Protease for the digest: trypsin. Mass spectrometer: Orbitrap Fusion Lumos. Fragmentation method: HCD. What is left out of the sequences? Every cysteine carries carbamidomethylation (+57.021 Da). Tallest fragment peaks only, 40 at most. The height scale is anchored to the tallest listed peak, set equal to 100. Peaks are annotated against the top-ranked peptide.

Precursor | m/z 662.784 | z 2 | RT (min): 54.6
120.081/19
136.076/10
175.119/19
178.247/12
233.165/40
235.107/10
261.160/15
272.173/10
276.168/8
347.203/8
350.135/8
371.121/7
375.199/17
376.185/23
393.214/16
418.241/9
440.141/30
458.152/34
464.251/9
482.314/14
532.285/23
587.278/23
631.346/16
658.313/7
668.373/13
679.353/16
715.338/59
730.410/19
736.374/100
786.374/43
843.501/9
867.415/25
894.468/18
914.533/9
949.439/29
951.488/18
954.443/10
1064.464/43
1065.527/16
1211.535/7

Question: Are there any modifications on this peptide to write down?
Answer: Yes, it is modified: cyclisation to pyroglutamate on the N-terminus.

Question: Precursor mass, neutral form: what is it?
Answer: The calculation (m/z − 1.00728) × 2 returns 1323.553 Da.

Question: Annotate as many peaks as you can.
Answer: y1 175.119; y2 276.168; y3 347.203; y4 418.241; y5 532.285; y6 679.353; y7 736.374; y8 867.415; y9 954.443; b4 371.121; b5 458.152; b5-H2O 440.141; imm. F 120.081

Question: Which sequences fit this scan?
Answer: (-17.03)-QSGDSMGFNAATR
Match confidence: near certain, 99%
Also possible: none
Likely co-fragmented peptide: LFNGPEGEPLPR/2 at m/z 663.35, with b2 261.160; y2 272.173; y6 668.373; b7 715.338; y8 894.468; y9 951.488; y10 1065.527